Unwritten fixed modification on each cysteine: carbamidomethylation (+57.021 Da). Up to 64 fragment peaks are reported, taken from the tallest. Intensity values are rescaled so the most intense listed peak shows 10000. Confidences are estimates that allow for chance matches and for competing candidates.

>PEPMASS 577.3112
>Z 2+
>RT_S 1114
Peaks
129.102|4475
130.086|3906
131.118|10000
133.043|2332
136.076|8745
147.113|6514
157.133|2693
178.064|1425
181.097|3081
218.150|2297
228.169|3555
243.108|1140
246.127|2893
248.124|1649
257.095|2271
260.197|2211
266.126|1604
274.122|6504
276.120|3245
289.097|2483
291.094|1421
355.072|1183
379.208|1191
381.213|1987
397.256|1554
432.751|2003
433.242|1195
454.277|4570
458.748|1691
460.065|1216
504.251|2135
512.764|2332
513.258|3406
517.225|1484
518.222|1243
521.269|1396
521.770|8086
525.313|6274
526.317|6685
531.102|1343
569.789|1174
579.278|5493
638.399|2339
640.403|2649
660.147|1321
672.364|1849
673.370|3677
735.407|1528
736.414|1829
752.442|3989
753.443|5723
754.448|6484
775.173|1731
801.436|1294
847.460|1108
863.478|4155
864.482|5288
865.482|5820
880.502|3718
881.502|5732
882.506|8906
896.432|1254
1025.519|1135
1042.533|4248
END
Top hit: LCQNIAGHLK
ID confidence: 99%
Elemental formula: C49H84N16O14S
Share of listed intensity explained: 28%
From protein: Catalase (CAT, F7D854)
Protein positions: 495-504
Species: Equus caballus
Fragment matches: 147.11 y1, 260.20 y2, 397.26 y3, 454.28 y4, 525.31 y5, 638.40 y6, 752.44 y7, 880.50 y8, 274.12 b2, 129.10 y1-H2O, 130.09 y1-NH3, 863.48 y8-NH3, 246.13 a2, 266.13 int. AGH, 379.21 int. IAGH, 133.04 imm. C(cam)

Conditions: organism=Equus caballus. Experimental condition: material: spermatozoa (semen pellet). The peptides result from digestion with trypsin. The instrument in this experiment was Q Exactive HF; ions were fragmented by HCD.